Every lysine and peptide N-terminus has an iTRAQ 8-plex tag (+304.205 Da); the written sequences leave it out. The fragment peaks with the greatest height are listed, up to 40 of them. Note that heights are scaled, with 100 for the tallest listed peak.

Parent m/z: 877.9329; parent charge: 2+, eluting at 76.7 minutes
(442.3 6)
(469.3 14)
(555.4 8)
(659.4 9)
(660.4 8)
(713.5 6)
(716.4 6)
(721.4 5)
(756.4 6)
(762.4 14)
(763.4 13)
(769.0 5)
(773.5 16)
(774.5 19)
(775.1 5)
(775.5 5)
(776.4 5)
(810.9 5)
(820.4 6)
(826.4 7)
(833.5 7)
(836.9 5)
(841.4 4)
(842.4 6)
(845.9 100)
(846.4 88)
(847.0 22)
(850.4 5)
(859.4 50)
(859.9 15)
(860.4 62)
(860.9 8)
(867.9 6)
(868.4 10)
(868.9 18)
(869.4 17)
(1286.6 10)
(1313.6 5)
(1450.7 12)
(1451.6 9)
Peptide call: HIM(+15.99)GQNVADYMR
P(correct): 90%
Runners-up: none close
Chemical formula: C67[13C]7H119N22[15N]O22S2 | Precursor error: -1.9 ppm | Share of listed intensity explained: 20% | Cleavages seen: 4 of 11 | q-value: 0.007 | Protein: Large ribosomal subunit protein uL18 (RPL5, P46777) | Location: 198-209 | Species: Homo sapiens
Peaks accounted for: 469.3 -> y3 | 868.4 -> y7 | 1313.6 -> y11 | 442.3 -> b1 | 555.4 -> b2 | 1286.6 -> b9 | 850.4 -> y7-18 | 859.4 -> a5 | 868.9 -> p-18^2

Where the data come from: Species of origin: Homo sapiens. Conditions of this sample: material: brain frontal lobe extract; clinical group: non-dementia postmortem; extract: streptavidin affinity capture eluate with biotinylated somatostatin peptide baits; mixed baits: SST28, SST14, SST14Δ7–10 control. Proteins were proteolysed with trypsin. The spectra come from Orbitrap Fusion ETD, and fragmentation was by CID. Fragment masses are of low resolution, good to about 0.5 m/z.